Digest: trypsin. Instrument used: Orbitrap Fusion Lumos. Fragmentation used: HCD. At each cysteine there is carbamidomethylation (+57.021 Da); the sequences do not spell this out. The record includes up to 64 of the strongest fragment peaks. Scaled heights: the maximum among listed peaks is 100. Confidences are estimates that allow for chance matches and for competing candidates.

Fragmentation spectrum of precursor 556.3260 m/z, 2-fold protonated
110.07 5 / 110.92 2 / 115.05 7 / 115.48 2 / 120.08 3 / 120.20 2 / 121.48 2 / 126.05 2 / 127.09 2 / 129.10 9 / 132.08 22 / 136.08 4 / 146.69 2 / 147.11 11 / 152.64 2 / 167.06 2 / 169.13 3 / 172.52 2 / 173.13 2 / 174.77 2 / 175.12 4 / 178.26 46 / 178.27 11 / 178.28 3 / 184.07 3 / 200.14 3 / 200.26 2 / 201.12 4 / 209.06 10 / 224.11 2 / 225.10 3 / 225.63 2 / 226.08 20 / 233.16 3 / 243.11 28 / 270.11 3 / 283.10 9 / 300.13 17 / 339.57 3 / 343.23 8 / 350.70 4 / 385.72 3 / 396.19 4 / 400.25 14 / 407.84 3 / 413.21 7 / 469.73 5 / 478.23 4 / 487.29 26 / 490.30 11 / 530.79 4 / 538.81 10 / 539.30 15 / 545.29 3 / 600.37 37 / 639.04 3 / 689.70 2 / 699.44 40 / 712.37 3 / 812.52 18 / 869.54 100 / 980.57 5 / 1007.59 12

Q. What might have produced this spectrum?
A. NQGLVISGPVK
Reliability: very high

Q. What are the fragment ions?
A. 147.11 is y1+, 343.23 is y3+, 400.25 is y4+, 487.29 is y5+, 600.37 is y6+, 699.44 is y7+, 812.52 is y8+, 869.54 is y9+, 243.11 is b2+, 300.13 is b3+, 413.21 is b4+, 129.10 is y1-H2O+, 980.57 is y10-NH3+, 490.30 is y10-H2O++, 225.10 is b2-H2O+, 226.08 is b2-NH3+, 283.10 is b3-NH3+, 396.19 is b4-NH3+, 173.13 is int IS-CO, 201.12 is int IS